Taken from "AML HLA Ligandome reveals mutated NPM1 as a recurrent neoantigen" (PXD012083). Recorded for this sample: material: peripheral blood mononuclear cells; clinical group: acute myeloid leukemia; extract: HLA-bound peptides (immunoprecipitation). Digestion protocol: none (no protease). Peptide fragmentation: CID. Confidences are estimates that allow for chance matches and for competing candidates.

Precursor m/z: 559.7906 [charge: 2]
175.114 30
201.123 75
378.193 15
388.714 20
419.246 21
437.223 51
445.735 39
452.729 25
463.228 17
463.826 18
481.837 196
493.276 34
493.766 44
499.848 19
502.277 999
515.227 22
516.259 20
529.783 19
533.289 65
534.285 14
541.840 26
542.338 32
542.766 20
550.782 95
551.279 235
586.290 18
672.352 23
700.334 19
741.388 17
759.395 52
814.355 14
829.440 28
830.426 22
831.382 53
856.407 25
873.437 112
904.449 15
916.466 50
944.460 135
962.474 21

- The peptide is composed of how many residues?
  It has 9 residues.

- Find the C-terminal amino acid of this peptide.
  Arginine [R].

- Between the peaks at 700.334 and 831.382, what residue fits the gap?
  The distance between the peaks is 131.048, which fits the residue mass of methionine (M), 131.040.

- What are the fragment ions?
  y3+ +MIR: 419.25
y4+ +N: 533.29
y6++ +SR: 388.71
y7++ +N: 445.74
y8++ +I: 502.28
b5+: 586.29
b6+ +N: 700.33
b7+ +M: 831.38
b8+ +I: 944.46
y4-NH3+: 516.26
y5-NH3+: 672.35
y6-NH3+: 759.40
y7-NH3+: 873.44
y7-NH3++: 437.22
y8-H2O++: 493.28
y8-NH3++: 493.77
b7-NH3+: 814.36
a2+: 201.12
a8+: 916.47
prec-H2O++: 550.78
prec-NH3++: 551.28

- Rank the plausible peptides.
  1. DINSRNMIR - 0.99

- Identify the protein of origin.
  Chromodomain-helicase-DNA-binding protein 1 (CHD1, O14646), residues 564 to 572.